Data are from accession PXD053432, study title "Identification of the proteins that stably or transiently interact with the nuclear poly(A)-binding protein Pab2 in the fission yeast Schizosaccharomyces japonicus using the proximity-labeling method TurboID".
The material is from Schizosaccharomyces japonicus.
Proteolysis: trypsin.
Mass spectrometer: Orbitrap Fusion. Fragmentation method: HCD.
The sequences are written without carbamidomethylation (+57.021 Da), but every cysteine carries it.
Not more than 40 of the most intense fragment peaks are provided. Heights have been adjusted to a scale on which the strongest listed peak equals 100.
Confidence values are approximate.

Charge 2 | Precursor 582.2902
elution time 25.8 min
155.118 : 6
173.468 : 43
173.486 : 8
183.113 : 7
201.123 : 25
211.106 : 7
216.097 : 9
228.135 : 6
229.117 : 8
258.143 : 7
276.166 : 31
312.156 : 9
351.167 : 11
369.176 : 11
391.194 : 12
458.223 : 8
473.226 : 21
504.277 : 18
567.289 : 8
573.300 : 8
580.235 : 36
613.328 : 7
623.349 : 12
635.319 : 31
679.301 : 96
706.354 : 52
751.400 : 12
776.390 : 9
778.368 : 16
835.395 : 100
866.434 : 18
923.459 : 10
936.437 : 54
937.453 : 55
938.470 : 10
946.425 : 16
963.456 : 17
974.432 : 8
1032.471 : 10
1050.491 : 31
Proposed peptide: ISQEAMIDTR - 99%
Elemental formula: C47H82N14O18S
Backbone bonds with an ion: 8 of 9
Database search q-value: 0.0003
Protein match: Pre-mRNA-processing protein 45 (prp45, B6K4X3)
Protein positions: 436-445
Taxon: Schizosaccharomyces japonicus
Measured neutral mass: 1162.566 Da
Stretches of unproven order: T9-R10
Fragment assignments:
m/z 276.166: y2
m/z 391.194: y3
m/z 504.277: y4
m/z 635.319: y5
m/z 706.354: y6
m/z 835.395: y7
m/z 963.456: y8
m/z 1050.491: y9
m/z 201.123: b2
m/z 458.223: b4
m/z 946.425: y8-NH3
m/z 473.226: y8-H2O^2
m/z 1032.471: y9-H2O
m/z 183.113: b2-H2O
m/z 312.156: b3-NH3
m/z 216.097: internal-SQ
Further peaks fit a co-eluting peptide: EVTGVVCNMR, 2+, precursor 582.78. Ions: b2 229.117, y4 580.235, y5 679.301, y6 778.368, y8 936.437